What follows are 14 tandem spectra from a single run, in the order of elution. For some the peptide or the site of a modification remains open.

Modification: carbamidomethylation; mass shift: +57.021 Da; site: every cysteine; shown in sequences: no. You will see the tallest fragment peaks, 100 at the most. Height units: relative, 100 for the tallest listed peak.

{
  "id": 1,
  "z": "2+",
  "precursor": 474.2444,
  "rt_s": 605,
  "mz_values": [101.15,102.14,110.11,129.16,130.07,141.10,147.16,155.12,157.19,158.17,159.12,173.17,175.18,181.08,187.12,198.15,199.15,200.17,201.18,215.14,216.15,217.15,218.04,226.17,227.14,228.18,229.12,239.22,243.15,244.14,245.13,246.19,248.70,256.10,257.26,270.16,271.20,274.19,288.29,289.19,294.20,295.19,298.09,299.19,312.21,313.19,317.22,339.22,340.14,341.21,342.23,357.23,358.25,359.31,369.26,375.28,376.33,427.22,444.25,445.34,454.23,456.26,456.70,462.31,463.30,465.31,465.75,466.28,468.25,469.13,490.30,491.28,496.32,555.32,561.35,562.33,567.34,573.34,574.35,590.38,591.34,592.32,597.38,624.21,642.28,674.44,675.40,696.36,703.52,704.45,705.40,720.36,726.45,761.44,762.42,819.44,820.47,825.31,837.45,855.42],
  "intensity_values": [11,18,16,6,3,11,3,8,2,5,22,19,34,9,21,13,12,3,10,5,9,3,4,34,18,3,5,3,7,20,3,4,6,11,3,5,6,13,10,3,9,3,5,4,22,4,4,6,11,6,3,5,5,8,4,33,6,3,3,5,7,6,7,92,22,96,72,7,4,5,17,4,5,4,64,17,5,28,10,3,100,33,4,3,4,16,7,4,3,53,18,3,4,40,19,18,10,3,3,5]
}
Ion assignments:
465.31: parent-H2O++
561.35: y5+
761.44: y7+
175.18: y1+
375.28: y3+
573.34: b6+
159.12: a2+
187.12: b2+
762.42: y7+ iso1
490.30: y4+
562.33: y5+ iso1
674.44: y6+
274.19: y2+ or b3+
256.10: b3-H2O+
574.35: b6+ iso1
675.40: y6+ iso1
376.33: y3+ iso1
357.23: y3-H2O+
158.17: y1-NH3+
246.19: a3+
555.32: b6-H2O+
369.26: b4-H2O+
491.28: y4+ iso1
157.19: y1-H2O+
Possible identities:
1) GESLADTVR (99%)
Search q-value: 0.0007 | Protein match: Aspartate carbamoyltransferase catalytic subunit (pyrB, A9A2Q5)

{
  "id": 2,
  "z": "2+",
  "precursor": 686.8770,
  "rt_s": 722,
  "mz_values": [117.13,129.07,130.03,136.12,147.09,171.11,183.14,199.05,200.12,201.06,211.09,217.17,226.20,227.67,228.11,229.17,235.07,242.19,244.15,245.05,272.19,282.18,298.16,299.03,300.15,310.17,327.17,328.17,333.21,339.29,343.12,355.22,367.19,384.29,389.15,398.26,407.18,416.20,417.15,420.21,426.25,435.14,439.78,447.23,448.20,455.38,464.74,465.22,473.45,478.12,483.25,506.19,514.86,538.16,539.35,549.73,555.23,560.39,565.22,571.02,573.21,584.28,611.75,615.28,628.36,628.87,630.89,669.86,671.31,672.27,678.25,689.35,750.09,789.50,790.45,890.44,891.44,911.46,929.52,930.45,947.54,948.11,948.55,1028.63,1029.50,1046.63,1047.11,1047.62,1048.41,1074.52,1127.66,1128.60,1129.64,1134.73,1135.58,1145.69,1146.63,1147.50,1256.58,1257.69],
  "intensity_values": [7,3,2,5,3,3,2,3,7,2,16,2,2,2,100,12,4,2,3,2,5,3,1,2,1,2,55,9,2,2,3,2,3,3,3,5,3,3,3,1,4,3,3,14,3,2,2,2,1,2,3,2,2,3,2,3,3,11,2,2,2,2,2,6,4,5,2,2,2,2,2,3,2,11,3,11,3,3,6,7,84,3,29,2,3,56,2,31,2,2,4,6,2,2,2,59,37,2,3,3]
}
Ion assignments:
228.11: b2+
947.54: y9+
1145.69: y11+
1046.63: y10+
327.17: b3+
1146.63: y11+ iso1
211.09: b2-NH3+
447.23: y4+
890.44: y8+
560.39: y5+
789.50: y7+
200.12: a2+
1128.60: y11-NH3+
929.52: y9-H2O+
398.26: a4+
426.25: b4+
1127.66: y11-H2O+
790.45: y7+ iso1
129.07: y1-H2O+
147.09: y1+
891.44: y8+ iso1
448.20: y4+ iso1
455.38: a5+
333.21: y3+
310.17: b3-NH3+
1028.63: y10-H2O+
1129.64: y11-NH3+ iso1
Possible identities:
1) VQVVGTTQINGEK (99%)
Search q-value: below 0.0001 | Protein match: Lysine 2,3-aminomutase related protein (Nmar_1772, A9A3W8)

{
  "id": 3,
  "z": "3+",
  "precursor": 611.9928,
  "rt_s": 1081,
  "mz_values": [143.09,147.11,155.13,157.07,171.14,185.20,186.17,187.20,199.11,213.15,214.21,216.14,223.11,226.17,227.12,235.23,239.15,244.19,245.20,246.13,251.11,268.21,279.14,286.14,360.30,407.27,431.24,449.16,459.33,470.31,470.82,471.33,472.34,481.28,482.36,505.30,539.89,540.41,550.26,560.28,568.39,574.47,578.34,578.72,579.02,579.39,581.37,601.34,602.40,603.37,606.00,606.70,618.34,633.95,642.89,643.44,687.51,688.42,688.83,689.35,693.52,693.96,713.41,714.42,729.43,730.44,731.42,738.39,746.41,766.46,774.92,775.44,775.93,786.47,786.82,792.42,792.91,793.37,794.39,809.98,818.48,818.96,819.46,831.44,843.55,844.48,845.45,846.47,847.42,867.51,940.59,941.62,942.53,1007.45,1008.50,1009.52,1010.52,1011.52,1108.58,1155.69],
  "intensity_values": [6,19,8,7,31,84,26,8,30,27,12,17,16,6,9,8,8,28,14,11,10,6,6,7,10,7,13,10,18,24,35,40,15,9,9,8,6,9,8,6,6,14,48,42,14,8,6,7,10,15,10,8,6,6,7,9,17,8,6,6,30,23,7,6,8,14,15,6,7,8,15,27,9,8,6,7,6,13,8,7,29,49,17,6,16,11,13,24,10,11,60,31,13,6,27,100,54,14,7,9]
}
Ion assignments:
940.59: y9+
578.34: y11++
470.82: y9++
171.14: a2+
941.62: y9+ iso1
693.52: y13++
199.11: b2+
818.48: y15++
147.11: y1+
459.33: y4+
687.51: y6+
843.55: y8+
774.92: y14++
574.47: y5+ or b11++
431.24: b4-H2O+
449.16: b4+
360.30: y3+
1155.69: y11+
550.26: b5+
786.47: y7+
286.14: b3+
642.89: y12++
268.21: b3-H2O+
Possible identities:
1) TPSYTESKPGVIDVNVK (99%)
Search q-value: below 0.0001 | Protein match: Uncharacterized protein (Nmar_0470, A9A180)

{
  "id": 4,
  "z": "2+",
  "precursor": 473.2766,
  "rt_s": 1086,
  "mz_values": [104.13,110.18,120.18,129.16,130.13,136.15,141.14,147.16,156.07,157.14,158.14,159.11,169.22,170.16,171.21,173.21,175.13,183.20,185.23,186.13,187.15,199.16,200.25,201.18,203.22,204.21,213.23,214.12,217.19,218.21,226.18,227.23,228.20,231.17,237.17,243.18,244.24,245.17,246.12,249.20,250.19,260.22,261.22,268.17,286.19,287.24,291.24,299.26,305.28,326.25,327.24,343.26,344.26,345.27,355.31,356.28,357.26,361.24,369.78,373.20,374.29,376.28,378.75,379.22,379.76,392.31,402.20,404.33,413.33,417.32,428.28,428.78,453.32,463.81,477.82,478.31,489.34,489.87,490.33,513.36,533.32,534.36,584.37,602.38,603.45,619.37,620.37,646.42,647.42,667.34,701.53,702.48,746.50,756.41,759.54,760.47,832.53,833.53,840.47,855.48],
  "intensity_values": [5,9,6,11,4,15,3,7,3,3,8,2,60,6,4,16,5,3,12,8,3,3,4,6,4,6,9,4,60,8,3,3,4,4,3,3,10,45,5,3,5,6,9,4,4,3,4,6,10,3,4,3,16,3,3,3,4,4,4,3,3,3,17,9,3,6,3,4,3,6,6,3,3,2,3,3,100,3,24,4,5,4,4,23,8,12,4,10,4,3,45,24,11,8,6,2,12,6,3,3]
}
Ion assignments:
489.34: y5+
217.19: a2+
245.17: b2+
701.53: y7+
702.48: y7+ iso1
602.38: y6+
344.26: b3+
832.53: y8+
129.16: y1-H2O+
305.28: y3+
603.45: y6+ iso1
147.16: y1+
392.31: y4+
204.21: y2+
833.53: y8+ iso1
104.13: immonium M
584.37: y6-H2O+
374.29: y4-H2O+
326.25: b3-H2O+
Possible identities:
1) LMVIPSTGK (99%)
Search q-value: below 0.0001 | Protein match: Probable cytosol aminopeptidase (pepA, A9A408)

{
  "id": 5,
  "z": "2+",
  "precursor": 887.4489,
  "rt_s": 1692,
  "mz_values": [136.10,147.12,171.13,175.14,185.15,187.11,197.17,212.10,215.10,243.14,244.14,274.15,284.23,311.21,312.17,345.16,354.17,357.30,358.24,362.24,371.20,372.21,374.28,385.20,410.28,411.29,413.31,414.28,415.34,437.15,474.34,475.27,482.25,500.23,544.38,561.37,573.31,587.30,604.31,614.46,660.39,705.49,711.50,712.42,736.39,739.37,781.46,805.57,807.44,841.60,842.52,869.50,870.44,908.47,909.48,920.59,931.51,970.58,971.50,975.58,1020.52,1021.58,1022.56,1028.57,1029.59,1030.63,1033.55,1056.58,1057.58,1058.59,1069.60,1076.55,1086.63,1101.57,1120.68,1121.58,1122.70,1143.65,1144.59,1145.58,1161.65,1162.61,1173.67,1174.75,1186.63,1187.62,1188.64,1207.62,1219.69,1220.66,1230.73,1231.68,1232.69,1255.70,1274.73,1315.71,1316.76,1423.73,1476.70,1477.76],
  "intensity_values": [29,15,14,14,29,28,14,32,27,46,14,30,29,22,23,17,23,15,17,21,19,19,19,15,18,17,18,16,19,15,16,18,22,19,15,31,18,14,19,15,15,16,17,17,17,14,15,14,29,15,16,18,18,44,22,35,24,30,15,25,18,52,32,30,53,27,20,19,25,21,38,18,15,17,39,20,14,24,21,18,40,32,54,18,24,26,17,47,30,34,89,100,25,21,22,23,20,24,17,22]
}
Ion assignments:
243.14: b2+
1161.65: y10+
1069.60: b9+
1162.61: y10+ iso1
970.58: b8+
215.10: a2+
1143.65: y10-H2O+
354.17: b3-H2O+
1274.73: y11+
482.25: b4-H2O+
362.24: y3+
1144.59: y10-H2O+ iso1
1033.55: y9+
604.31: y5+
500.23: b4+
475.27: y4+
705.49: y6+
971.50: b8+ iso1
147.12: y1+
587.30: y5-NH3+
Possible identities:
1) ELEQIQNDVTELQSK (90%)
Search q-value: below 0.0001 | Protein match: Uncharacterized protein (Nmar_1185, A9A5S6)

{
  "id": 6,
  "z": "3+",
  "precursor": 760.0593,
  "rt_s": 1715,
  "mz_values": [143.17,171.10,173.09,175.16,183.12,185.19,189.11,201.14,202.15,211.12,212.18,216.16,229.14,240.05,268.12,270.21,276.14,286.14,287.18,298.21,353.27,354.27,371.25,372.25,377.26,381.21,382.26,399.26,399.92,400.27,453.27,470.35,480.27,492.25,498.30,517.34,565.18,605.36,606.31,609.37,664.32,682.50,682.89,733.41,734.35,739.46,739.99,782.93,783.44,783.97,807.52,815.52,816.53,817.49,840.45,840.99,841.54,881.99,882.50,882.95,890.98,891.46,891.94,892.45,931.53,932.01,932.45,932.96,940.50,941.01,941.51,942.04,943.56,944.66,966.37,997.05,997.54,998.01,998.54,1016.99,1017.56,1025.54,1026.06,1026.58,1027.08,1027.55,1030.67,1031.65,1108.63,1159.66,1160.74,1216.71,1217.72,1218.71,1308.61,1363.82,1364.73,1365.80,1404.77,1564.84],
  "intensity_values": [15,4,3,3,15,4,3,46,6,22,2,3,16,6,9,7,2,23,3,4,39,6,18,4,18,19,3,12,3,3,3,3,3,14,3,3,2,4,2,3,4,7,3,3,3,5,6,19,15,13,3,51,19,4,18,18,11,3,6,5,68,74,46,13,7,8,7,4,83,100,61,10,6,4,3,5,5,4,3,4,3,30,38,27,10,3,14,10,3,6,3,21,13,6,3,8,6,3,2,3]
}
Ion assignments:
940.50: y17++
890.98: y16++
815.52: y7+
201.14: a2+
1025.54: y19++
286.14: b3+
211.12: b2-H2O+
1216.71: y11+
381.21: b4-H2O+
782.93: y14++
816.53: y7+ iso1
371.25: a4+
377.26: y3+
840.45: y15++
229.14: b2+
1030.67: y9+
492.25: y4+
1217.72: y11+ iso1
399.26: b4+
1031.65: y9+ iso1
268.12: b3-H2O+
1363.82: y12+
682.50: y12++
943.56: y8+
1364.73: y12+ iso1
1159.66: y10+
997.05: y18++
739.46: y13++
605.36: y5+
944.66: y8+ iso1
382.26: b4-H2O+ iso1
470.35: a5+
480.27: b5-H2O+
175.16: y1+
1160.74: y10+ iso1
1564.84: y14+
498.30: b5+
189.11: y3++
276.14: y2+
Possible identities:
1) EVGIVTDSNFGESKPLIDTTR (99%)
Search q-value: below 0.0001 | Protein match: Aspartokinase (Nmar_1754, A9A2X3)

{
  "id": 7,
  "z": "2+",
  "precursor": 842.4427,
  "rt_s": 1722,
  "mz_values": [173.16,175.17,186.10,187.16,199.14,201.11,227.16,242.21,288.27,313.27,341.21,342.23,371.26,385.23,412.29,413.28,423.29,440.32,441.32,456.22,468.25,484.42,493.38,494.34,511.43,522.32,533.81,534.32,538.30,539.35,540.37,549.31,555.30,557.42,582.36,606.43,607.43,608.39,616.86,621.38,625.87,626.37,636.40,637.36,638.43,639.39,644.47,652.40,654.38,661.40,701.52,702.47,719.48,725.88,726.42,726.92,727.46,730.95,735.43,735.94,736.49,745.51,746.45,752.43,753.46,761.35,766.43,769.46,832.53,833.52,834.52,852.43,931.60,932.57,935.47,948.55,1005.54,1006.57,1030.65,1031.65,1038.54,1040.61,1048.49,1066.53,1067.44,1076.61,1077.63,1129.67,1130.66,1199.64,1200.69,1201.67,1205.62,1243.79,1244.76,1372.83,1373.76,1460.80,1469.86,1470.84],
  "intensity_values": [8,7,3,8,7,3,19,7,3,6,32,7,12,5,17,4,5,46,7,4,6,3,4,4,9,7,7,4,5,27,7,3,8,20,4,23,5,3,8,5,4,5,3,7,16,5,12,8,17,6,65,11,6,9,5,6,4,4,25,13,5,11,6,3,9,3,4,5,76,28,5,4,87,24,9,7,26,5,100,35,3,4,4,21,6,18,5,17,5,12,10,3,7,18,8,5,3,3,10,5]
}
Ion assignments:
1030.65: y10+
931.60: y9+
832.53: y8+
701.52: y7+
1031.65: y10+ iso1
539.35: y5-H2O+
735.43: b7-H2O+
932.57: y9+ iso1
557.42: y5+
1243.79: y12+
1129.67: y11+
654.38: b6+
371.26: y3-H2O+
644.47: y6+
702.47: y7+ iso1
1469.86: y14+
753.46: b7+
555.30: b5+
1244.76: y12+ iso1
187.16: a2+
175.17: y1+
441.32: b4+
637.36: b6-NH3+
1372.83: y13+
1470.84: y14+ iso1
1130.66: y11+ iso1
423.29: b4-H2O+
538.30: b5-NH3+
1040.61: b10+
852.43: b8+
636.40: b6-H2O+
1373.76: y13+ iso1
288.27: y2+
Possible identities:
1) DVPENVVVMGSPATIR (99%)
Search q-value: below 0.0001 | Protein match: Acetyltransferase (Nmar_0245, A9A313)

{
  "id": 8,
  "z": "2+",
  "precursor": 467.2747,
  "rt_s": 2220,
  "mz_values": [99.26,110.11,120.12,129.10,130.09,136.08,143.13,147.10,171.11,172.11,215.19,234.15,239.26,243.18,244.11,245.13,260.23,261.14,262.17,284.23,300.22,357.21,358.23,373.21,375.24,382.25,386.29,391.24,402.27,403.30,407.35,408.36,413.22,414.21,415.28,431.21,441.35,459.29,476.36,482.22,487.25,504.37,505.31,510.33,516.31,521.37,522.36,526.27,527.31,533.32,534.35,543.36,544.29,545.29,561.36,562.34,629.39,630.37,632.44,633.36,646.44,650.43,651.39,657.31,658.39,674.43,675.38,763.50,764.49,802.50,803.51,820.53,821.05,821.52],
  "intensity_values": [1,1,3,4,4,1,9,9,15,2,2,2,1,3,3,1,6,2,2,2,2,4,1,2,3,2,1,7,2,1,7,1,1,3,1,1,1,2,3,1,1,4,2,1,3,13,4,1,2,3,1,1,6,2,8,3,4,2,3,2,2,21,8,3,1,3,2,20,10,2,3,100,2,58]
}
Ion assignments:
820.53: y7+
650.43: y5+
763.50: y6+
171.11: b2+
521.37: y4+
764.49: y6+ iso1
143.13: a2+
147.10: y1+
651.39: y5+ iso1
407.35: y3+
260.23: y2+
522.36: y4+ iso1
129.10: y1-H2O+
504.37: y4-NH3+
803.51: y7-NH3+
674.43: b6+
632.44: y5-H2O+
657.31: b6-NH3+
120.12: immonium F
243.18: y2-NH3+
675.38: b6+ iso1
408.36: y3+ iso1
658.39: b6-NH3+ iso1
Possible identities:
1) IGLENFLK (99%)
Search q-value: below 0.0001 | Protein match: Probable transaldolase (tal, A9A413)

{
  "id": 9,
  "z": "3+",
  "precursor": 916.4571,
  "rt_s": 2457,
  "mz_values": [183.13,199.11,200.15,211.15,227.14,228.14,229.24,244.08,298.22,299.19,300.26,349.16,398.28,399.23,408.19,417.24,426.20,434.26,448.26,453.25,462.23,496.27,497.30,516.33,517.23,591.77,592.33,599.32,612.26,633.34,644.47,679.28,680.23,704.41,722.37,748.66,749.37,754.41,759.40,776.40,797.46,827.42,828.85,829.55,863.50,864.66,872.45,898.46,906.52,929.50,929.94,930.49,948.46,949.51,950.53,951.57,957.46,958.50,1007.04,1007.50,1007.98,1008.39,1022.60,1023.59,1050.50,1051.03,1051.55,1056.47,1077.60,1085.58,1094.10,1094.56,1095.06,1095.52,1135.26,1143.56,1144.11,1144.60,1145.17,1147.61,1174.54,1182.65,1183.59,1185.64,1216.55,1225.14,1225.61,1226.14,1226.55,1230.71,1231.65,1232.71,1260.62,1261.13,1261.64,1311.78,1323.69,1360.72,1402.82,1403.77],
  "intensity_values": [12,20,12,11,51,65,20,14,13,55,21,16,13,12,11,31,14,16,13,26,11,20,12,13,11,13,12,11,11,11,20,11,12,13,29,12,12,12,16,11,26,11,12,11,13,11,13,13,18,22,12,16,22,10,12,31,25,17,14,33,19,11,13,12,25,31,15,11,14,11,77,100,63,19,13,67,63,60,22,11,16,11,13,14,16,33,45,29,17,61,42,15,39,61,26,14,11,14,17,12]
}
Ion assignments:
1094.10: y19++
1143.56: y20++
228.14: b2+
1230.71: y10+
299.19: b3+
1231.65: y10+ iso1
1260.62: y22++
1225.14: y21++
417.24: y3+
1050.50: y18++
644.47: y5+
906.52: y7+
759.40: y6+ or b14++
1007.04: y17++
872.45: y14++
516.33: y4+
828.85: y13++
211.15: b2-NH3+
462.23: b4+
Possible identities:
1) LNAYVSSGVLSCHEPINFDQVLER (99%)
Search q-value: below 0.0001 | Protein match: Adenine deaminase (ade, A9A5Z6)

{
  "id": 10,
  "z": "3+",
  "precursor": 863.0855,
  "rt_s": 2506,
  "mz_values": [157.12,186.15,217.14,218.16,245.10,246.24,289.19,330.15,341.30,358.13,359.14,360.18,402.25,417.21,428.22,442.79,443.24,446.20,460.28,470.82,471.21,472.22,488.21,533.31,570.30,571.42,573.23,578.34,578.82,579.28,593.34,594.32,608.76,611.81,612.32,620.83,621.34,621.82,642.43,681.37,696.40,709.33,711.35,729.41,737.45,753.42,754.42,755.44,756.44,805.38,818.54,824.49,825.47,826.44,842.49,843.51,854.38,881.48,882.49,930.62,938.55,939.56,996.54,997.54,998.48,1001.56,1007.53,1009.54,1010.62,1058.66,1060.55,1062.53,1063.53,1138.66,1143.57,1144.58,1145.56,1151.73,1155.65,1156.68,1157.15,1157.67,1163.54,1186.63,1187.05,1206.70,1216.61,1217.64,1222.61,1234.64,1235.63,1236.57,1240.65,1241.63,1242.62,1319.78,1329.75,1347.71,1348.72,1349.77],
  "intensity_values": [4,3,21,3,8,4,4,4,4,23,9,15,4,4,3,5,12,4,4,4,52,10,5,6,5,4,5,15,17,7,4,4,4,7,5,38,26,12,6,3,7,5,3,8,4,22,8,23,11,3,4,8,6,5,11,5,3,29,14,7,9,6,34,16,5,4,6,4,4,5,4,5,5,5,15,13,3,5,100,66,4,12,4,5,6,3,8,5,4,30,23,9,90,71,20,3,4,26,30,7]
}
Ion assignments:
1240.65: y11+
1241.63: y11+ iso1
620.83: y11++
996.54: y9+
1234.64: b12+
881.48: y8+
1347.71: b13+
1235.63: b12+ iso1
753.42: y6+
997.54: y9+ iso1
1143.57: y10+
1144.58: y10+ iso1
754.42: y6+ iso1
824.49: y7+
696.40: y5+
533.31: y4+
1062.53: b10+
593.34: b6+
341.30: b4-H2O+
1222.61: y11-H2O+
402.25: y3+
289.19: y2+
1163.54: b11+
805.38: b8+
Possible identities:
1) GVMAFSPDKETAIPFDGAGYMLNR (99%)
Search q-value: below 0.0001 | Protein match: Geranylgeranyl reductase (Nmar_1514, A9A4V6)

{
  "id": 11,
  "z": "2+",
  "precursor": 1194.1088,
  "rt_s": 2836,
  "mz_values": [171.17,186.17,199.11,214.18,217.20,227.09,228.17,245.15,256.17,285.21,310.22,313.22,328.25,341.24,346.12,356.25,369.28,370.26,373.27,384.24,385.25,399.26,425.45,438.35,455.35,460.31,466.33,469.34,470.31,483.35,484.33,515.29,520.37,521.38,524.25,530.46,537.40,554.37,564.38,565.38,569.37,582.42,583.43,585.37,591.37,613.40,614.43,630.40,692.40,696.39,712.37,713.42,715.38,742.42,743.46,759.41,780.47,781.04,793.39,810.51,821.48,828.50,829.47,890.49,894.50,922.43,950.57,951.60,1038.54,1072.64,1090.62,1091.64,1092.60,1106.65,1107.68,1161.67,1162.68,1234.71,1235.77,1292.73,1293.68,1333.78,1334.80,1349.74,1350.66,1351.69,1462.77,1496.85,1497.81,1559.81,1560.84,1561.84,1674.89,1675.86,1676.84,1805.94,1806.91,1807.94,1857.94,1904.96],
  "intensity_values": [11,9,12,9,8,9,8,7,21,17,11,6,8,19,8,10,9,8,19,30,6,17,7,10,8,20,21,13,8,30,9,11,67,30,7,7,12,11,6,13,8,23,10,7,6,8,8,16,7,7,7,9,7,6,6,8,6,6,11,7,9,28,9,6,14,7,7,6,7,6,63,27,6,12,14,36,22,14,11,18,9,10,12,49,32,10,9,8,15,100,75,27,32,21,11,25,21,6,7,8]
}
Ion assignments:
1559.81: y15+
1560.84: y15+ iso1
1090.62: y10+
1349.74: y13+
1161.67: y11+
1674.89: y16+
1350.66: y13+ iso1
483.35: b5+
828.50: b8+
1091.64: y10+ iso1
1805.94: y17+
582.42: b6+
1162.68: y11+ iso1
1806.91: y17+ iso1
1675.86: y16+ iso1
256.17: b3+
466.33: b5-NH3+
460.31: y4+
341.24: a4+
373.27: y3+
1292.73: y12+
894.50: y8+
565.38: b6-NH3+
199.11: b2+
554.37: a6+
793.39: y7+
171.17: a2+
356.25: y3-NH3+
583.43: b6+ iso1
1293.68: y12+ iso1
713.42: b7+
369.28: b4+
1462.77: y14+
829.47: b8+ iso1
484.33: b5+ iso1
1904.96: y18+
455.35: a5+
692.40: y6+
696.39: b7-NH3+
1038.54: b10+
810.51: b8-H2O+
564.38: b6-H2O+
591.37: y5+
1072.64: y10-H2O+
780.47: y15++
Possible identities:
1) VVGINVMDPLGMAPVTTTMSPEK (99%)
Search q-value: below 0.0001 | Protein match: Radical SAM domain protein (Nmar_0336, A9A448)

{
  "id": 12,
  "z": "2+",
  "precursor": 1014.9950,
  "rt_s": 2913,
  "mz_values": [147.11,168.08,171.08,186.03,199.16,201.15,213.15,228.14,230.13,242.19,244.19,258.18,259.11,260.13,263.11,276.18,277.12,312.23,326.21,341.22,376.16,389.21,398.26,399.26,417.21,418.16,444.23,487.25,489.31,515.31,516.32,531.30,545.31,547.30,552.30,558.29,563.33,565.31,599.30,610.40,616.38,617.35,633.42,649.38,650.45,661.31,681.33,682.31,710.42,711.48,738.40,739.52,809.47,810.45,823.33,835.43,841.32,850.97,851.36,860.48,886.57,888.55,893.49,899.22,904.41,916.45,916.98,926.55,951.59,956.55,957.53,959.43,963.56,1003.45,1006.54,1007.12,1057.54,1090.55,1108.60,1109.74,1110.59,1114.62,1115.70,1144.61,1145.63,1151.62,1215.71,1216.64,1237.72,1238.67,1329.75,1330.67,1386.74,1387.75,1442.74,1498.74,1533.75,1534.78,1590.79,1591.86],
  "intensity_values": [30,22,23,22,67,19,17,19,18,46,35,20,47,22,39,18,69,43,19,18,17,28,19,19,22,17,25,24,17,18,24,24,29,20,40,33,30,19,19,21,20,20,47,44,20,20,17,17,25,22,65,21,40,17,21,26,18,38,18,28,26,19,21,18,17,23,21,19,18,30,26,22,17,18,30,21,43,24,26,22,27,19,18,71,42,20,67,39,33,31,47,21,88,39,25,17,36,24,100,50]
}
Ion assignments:
633.42: y5+
263.11: b2+
1237.72: y10+
1238.67: y10+ iso1
147.11: y1+
389.21: y3+
1090.55: y9+
258.18: y2-NH3+
661.31: b6-H2O+
616.38: y5-NH3+
376.16: b3+
489.31: y8++
Possible identities:
1) MMISESIFLENTPFNQK (90%)
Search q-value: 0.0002 | Protein match: histidine kinase (Nmar_1349, A9A2K6)

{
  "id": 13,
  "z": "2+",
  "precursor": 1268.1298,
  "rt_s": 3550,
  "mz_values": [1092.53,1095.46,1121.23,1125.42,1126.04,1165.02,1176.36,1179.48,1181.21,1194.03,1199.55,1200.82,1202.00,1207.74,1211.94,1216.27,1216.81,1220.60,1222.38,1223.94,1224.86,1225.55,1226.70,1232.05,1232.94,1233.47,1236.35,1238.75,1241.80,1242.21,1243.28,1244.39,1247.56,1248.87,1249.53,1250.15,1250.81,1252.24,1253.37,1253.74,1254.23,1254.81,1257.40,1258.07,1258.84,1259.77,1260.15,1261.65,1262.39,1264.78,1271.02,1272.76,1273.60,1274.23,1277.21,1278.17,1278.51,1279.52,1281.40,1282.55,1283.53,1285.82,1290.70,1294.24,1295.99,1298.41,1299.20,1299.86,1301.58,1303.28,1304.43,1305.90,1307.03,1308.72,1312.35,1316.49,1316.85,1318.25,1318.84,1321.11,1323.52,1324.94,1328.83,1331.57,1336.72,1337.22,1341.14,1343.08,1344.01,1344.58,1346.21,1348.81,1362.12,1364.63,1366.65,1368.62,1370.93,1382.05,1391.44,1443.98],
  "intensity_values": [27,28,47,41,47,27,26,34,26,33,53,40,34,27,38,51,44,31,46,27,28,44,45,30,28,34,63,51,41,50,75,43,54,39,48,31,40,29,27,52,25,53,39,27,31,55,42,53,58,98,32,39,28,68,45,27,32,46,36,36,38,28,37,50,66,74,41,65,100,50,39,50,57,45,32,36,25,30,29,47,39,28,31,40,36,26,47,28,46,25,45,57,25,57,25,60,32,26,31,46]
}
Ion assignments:
1179.48: y10+
Possible identities:
1) AIDGAVVVCDAVEGIMTQTETVTR (60%)

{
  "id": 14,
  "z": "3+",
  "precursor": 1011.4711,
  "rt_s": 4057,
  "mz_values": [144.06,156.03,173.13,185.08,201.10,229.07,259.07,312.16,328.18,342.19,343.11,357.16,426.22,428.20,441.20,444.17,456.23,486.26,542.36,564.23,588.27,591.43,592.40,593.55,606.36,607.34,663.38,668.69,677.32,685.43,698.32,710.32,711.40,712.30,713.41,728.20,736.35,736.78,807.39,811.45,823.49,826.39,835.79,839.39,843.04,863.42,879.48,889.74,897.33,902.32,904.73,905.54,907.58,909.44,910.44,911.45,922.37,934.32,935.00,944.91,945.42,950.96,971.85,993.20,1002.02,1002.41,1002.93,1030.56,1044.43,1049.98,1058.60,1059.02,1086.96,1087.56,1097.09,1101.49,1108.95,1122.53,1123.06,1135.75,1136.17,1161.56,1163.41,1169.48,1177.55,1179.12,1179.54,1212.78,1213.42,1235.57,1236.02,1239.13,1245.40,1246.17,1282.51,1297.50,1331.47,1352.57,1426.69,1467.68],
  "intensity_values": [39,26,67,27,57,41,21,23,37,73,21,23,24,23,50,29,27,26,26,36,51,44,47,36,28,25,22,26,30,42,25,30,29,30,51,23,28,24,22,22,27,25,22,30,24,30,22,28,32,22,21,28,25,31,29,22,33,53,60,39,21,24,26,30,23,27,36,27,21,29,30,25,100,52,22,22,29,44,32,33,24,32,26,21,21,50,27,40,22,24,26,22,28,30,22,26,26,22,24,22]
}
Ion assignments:
173.13: a2+
201.10: b2+
944.91: y25+++ or b17-H2O++
897.33: b16++
1108.95: y20++
1297.50: y12+
1426.69: y13+
312.16: b3-H2O+
811.45: y7+
1352.57: y24++
879.48: y16++
1044.43: y19++
Possible identities:
1) TVETEEQEESILAFEGNEGEESHPTIK (90%)
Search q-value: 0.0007 | Protein match: Transcription termination factor Tfs (Nmar_1756, A9A2X5)

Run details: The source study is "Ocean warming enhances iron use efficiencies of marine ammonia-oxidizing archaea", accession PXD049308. The sample under study is from Nitrosopumilus maritimus SCM1. Recorded for this sample: strain: SCM1; material: whole cells; medium: trace metal clean medium with 1 mM ammonia. Cleavage enzyme: trypsin. Measured on Orbitrap Fusion. The fragment scans are low resolution (about ±0.5 m/z).